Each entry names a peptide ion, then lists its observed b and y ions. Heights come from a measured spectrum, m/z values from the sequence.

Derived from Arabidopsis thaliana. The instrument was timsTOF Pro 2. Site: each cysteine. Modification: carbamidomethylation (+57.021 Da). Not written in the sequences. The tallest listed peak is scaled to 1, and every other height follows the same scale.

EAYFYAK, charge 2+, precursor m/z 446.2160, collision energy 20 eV
(218.150 0.27) = y2
(381.213 0.26) = y3
(511.219 0.09) = b4
(528.282 1.00) = y4
(691.345 0.76) = y5
(762.382 0.14) = y6

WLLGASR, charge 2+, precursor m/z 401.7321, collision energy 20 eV
(300.171 0.73) = b2
(390.210 0.70) = y4
(503.294 1.00) = y5
(541.313 0.42) = b5
(616.378 0.94) = y6

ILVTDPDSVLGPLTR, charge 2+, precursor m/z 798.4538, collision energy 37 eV
(389.251 0.65) = y3
(542.318 0.53) = b5
(543.325 0.06) = y5
(656.409 1.00) = y6
(1054.589 0.09) = y10
(1169.616 0.45) = y11
(1270.664 0.82) = y12

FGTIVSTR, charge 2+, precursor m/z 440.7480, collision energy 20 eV
(306.145 1.00) = b3
(363.199 0.38) = y3
(462.267 0.84) = y4
(575.351 0.34) = y5
(676.399 0.27) = y6
(733.420 0.53) = y7

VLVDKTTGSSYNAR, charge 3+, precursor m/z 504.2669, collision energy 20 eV
(523.262 0.35) = y4
(600.286 0.14) = y11(2+)
(610.294 0.60) = y5
(649.820 0.63) = y12(2+)
(697.326 0.79) = y6
(706.362 1.00) = y13(2+)
(754.348 0.71) = y7
(855.396 0.45) = y8
(1084.538 0.23) = y10

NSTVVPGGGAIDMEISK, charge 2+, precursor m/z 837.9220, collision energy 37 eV
(303.130 0.57) = b3
(402.198 0.52) = b4
(501.267 0.42) = b5
(607.312 0.32) = y5
(722.339 0.71) = y6
(835.423 0.06) = y7
(953.505 0.46) = b11
(1020.503 0.44) = y10
(1077.525 0.40) = y11
(1174.577 1.00) = y12
(1273.646 0.29) = y13
(1372.714 0.30) = y14
(1473.762 0.29) = y15

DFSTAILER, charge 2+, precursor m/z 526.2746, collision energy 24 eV
(417.246 0.92) = y3
(451.182 0.62) = b4
(530.330 0.51) = y4
(601.367 0.54) = y5
(702.414 1.00) = y6
(789.446 0.41) = y7

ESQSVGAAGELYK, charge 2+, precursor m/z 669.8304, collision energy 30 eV
(310.176 0.82) = y2
(423.260 0.60) = y3
(531.241 0.58) = b5
(609.324 0.69) = y5
(680.361 0.80) = y6
(808.420 1.00) = y8
(907.488 0.97) = y9
(994.520 0.63) = y10
(1192.548 0.06) = b12